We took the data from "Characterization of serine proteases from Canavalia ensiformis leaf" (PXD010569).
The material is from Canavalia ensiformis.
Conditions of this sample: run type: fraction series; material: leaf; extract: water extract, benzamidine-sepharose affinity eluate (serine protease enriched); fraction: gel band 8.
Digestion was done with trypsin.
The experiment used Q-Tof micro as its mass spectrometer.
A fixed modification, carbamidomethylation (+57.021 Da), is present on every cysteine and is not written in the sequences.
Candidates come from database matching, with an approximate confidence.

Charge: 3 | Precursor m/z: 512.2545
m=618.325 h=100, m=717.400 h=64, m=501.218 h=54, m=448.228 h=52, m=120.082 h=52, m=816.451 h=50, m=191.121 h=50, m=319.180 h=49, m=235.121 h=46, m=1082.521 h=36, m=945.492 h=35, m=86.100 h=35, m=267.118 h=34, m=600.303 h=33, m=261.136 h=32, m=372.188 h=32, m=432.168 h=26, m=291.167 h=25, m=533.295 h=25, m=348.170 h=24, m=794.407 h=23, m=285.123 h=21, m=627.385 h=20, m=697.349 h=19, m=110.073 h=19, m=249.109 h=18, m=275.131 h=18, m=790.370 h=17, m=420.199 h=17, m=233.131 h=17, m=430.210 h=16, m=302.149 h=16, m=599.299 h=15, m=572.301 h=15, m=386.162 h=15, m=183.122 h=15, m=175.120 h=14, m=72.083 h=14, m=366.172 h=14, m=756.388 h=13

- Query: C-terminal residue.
  Arginine (R)

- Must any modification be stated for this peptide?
  The answer is no.

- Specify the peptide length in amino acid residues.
  It has 14 residues.

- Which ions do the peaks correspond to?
  175.120 [y1+ +R]; 319.180 [y3+ +GS]; 448.228 [y4+ +E]; 618.325 [y6+ +GI]; 717.400 [y7+ +V]; 816.451 [y8+ +V]; 945.492 [y9+ +E]; 1082.521 [y10+ +H]; 302.149 [y3-NH3+]; 430.210 [y4-H2O+]; 600.303 [y6-H2O+]; 191.121 [a2+]; 235.121 [internal-PH]; 275.131 [internal-HH]; 501.218 [internal-PHHE]; 72.083 [imm V]; 110.073 [imm H]; 120.082 [imm F]

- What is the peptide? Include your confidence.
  {"AFPHHEVVGIEGSR": "99%"}

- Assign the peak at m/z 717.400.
  Ion: y7+. m/z: 717.400. Corresponds to the last 7 residues (VGIEGSR), charge 1+.

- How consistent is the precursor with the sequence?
  theoretical_mz=512.2636; error=-17.7 ppm.